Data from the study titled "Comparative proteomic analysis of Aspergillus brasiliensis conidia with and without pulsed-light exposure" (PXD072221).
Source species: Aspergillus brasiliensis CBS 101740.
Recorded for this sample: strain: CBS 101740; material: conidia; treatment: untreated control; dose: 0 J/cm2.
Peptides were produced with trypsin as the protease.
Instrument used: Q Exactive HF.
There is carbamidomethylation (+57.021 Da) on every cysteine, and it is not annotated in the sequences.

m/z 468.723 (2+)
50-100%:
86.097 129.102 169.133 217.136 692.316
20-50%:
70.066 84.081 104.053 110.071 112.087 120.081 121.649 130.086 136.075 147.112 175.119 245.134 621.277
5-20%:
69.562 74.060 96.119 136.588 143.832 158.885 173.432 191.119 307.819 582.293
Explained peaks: 175.119 y1 +R, 621.277 y5, 692.316 y6 +A, 245.134 b2 +IM, 217.136 a2, 86.097 Imm-L/I, 104.053 Imm-M, 112.087 Imm-R-NH3
Possible sequences:
1. IMANMSNR | probable, 90%
Theoretical neutral mass: 935.4317 Da; Protein match: Peroxisomal hydratase-dehydrogenase-epimerase (ASPBRDRAFT_36029, A0A1L9UYQ0); Position in protein: 591-598; Taxon: Aspergillus brasiliensis; Precursor neutral mass: 935.431 Da